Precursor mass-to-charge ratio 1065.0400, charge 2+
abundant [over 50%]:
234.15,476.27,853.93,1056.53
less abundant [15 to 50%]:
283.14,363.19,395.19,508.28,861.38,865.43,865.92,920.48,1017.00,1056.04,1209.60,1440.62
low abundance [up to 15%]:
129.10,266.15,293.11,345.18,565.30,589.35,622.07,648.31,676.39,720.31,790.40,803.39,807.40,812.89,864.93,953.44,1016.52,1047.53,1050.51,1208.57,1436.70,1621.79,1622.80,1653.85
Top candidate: PPAEIGQNISSNSSASILESK
Assignment confidence: firm, 99%
Alternatives: none
Elemental formula: C89H149N25O35 | Theoretical neutral mass: 2128.0648 Da | Matched intensity: 55% | Order not shown by the fragments: P2-A3, S10-N12, S13-A15, S20-K21
Matched peaks: 129.10: y(1)-H2O, 234.15: y(2), 266.15: b(3), 345.18: y(3)-H2O, 363.19: y(3), 395.19: b(4), 476.27: y(4), 508.28: b(5), 565.30: b(6), 589.35: y(5), 676.39: y(6), 807.40: b(8), 920.48: b(9), 1016.52: y(20) 2+, 1056.04: parent-H2O 2+, 1056.53: parent-NH3 2+, 1208.57: b(12), 1209.60: y(12), 1436.70: y(14), 1621.79: y(16), 1622.80: y(16) isotope

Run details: The biological source of the sample is Homo sapiens. Ions fragmented via HCD.